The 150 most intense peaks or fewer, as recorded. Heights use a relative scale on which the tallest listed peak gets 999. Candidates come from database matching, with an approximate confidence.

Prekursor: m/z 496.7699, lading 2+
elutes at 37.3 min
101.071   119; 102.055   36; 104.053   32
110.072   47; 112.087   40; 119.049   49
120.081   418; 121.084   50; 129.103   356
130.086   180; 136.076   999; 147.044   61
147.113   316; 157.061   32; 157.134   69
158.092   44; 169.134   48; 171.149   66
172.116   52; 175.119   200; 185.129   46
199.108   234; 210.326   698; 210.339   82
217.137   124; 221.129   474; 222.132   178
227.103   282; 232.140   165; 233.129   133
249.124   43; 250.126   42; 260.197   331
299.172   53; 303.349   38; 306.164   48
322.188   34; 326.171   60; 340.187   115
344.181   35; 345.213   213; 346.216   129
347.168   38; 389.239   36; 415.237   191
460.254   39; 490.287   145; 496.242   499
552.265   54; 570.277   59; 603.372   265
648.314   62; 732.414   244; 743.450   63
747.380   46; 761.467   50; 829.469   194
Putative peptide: YPELTELK
Probability correct: 99%
Other possibilities: none close
Elemental formula: C46H73N9O15 | Theoretical neutral mass: 991.5226 Da | Error: +2.7 ppm | Explained intensity: 42% | Bonds covered: 7 of 7 | Stretches of unproven order: none
Labelled peaks:
102.055: immonium E
129.103: y1-H2O
130.086: y1-NH3
136.076: immonium Y
147.113: y1
233.129: a2
260.197: y2
326.171: int. ELT-H2O
340.187: int. PEL
344.181: int. ELT
389.239: y3
415.237: y7^2+
490.287: y4
570.277: int. PELTE
603.372: y5
732.414: y6
829.469: y7

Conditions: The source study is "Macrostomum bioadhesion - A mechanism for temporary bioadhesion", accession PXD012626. The sample was prepared from Macrostomum lignano. The sample: strain: DV1; material: tail tissue; extract: deglycosylated. Protein digestion was performed with trypsin. The instrument was Q Exactive, and the fragmentation method was HCD.